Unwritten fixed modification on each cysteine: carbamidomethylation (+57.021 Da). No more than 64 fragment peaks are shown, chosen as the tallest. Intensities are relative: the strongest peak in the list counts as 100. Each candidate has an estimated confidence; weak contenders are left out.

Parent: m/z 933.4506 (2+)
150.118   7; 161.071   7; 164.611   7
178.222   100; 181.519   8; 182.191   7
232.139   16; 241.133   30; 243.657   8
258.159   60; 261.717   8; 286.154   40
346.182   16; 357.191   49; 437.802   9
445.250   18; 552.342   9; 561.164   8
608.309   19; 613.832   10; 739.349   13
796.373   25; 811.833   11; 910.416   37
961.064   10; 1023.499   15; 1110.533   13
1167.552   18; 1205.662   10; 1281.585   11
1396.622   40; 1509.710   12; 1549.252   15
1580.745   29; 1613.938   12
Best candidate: WVAIDNGSLNGMYVNGR
Assignment confidence: secure, 99%
Modified residues: none | Chemical formula: C81H124N24O25S | Theoretical neutral mass: 1864.8890 Da | Precursor mass error: -1.3 ppm | Matched intensity: 61% | Cleavages seen: 14 of 16 | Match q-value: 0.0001 | Observed mass: 1864.887 Da | Order not fixed by the main ion series: W1-V2, G16-R17
Annotation: 258.159 [a2] | 357.191 [b3] | 286.154 [b2] | 1396.622 [y13] | 910.416 [y8] | 1580.745 [y15] | 796.373 [y7] | 608.309 [y5] | 1167.552 [y11] | 445.250 [y4] | 232.139 [y2] | 346.182 [y3] | 1023.499 [y9] | 1110.533 [y10] | 739.349 [y6] | 1509.710 [y14] | 1281.585 [y12]

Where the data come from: The material is from Mycolicibacterium smegmatis. Sample details: material: cells; genotype: ApeB-FLAG; treatment: anhydrotetracycline induction; dose: 10 ng/mL anhydrotetracycline; time: stationary phase (24 h); medium: Middlebrook 7H9 with 0.2% glycerol and 0.05% Tween 80; extract: anti-FLAG immunoprecipitation eluate. enzyme=trypsin. Spectra were acquired by HCD fragmentation; the instrument was Orbitrap Fusion Lumos.